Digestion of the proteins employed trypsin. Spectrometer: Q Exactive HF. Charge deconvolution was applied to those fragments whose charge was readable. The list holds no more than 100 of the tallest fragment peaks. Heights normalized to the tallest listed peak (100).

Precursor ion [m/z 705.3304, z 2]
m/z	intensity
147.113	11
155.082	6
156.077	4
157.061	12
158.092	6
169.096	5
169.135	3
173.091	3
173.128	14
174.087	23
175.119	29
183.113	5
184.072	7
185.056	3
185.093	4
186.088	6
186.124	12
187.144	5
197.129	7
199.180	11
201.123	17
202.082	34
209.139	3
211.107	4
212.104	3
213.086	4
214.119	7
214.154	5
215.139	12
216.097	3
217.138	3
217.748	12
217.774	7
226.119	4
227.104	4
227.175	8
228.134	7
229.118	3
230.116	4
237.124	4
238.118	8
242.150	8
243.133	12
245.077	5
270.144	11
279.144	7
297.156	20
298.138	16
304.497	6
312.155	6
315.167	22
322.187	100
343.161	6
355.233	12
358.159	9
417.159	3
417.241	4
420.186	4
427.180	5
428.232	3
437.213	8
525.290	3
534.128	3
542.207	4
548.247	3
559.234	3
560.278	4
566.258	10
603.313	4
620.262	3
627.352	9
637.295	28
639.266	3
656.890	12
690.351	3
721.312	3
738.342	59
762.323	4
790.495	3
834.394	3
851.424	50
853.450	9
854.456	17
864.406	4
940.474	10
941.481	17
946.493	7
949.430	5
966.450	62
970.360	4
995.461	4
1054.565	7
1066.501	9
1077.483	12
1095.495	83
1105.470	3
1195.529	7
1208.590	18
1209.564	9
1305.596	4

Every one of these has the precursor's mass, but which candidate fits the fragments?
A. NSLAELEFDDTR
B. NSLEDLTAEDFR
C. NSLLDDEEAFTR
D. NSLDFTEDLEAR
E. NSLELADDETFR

B fits best. Matching b and y ions: 6 for A, 14 for B, 6 for C, 7 for D and 9 for E.

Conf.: secure
Annotation: internal TA-H2O (155.082) | y1-NH3 (158.092) | internal TA (173.091) | internal SL-CO (173.128) | a2 (174.087) | y1 (175.119) | internal SL-H2O (183.113) | b2-H2O (184.072) | b2-NH3 (185.056) | internal LT-CO (187.144) | internal LT-H2O (197.129) | internal SL (201.123) | b2 (202.082) | internal LT (215.139) | internal DL (229.118) | internal LE (243.133) | internal ED (245.077) | b3-H2O (297.156) | b3-NH3 (298.138) | b3 (315.167) | y2 (322.187) | internal LED (358.159) | internal TAED (417.159) | y3-NH3 (420.186) | b4-NH3 (427.180) | y3 (437.213) | b5-NH3 (542.207) | y9^2+ (548.247) | b5 (559.234) | y4 (566.258) | y5-NH3 (620.262) | y5 (637.295) | y6-NH3 (721.312) | y6 (738.342) | y7-NH3 (834.394) | y7 (851.424) | y8-NH3 (949.430) | y8 (966.450) | y9-H2O (1077.483) | y9 (1095.495) | y10 (1208.590)